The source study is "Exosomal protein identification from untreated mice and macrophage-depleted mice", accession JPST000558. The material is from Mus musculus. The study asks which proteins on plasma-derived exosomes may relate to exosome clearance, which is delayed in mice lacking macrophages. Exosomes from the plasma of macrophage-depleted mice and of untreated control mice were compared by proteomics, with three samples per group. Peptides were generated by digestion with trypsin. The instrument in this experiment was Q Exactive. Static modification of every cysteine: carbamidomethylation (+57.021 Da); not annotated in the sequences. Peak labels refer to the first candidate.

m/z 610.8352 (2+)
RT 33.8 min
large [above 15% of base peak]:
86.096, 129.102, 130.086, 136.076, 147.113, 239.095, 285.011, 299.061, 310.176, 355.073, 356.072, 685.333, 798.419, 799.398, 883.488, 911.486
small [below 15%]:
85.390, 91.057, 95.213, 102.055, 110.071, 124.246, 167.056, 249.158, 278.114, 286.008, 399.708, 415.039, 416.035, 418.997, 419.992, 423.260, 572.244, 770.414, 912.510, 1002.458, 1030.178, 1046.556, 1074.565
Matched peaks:
ion	m/z
y1 +K	147.11
y2 +Y	310.18
y3 +I	423.26
b5	572.24
b6 +L	685.33
b7 +L	798.42
b7(2+)	399.71
b8 +I	911.49
b9 +Y	1074.57
y1-18	129.10
y1-17	130.09
b5-17(2+)	278.11
a7	770.41
immonium L/I	86.10
immonium E	102.06
immonium Y	136.08
Top hit: GRDNELLIYK (99%)
Theoretical neutral mass: 1219.6561 Da
Precursor error: -0.2 ppm
Matched intensity: 43%
Backbone bonds with an ion: 5 of 9
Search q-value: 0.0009
Residues whose order the peaks leave open: G1-E5